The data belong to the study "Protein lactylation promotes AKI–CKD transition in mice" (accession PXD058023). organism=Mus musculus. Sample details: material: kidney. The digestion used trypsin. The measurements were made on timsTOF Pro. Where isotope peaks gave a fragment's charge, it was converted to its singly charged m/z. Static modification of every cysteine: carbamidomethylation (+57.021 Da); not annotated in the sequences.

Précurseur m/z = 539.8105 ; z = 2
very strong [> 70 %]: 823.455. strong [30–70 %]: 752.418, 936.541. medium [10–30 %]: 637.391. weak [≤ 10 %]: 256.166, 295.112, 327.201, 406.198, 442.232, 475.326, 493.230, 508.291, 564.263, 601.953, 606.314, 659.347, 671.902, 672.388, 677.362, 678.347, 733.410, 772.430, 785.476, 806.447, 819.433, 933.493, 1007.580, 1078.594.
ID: AALADYK[hydroxyisobutyryl]LK [85%]
Modifications: hydroxyisobutyrylation on K7
Error: -0.5 ppm
Intensity explained: 87%
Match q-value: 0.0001
Organism: Mus musculus
Neutral mass: 1077.606 Da
Stretches of unproven order: Y6-K7, L8-K9
Assigned peaks:
ion	m/z
b3+	256.166
b4+	327.201
b5+	442.232
internal-DYK[hydroxyisobutyryl]	493.230
internal-ADYK[hydroxyisobutyryl]	564.263
internal-DYK[hydroxyisobutyryl]L	606.314
y4+	637.391
y5+	752.418
b7+	819.433
y6+	823.455
y7+	936.541
y8+	1007.580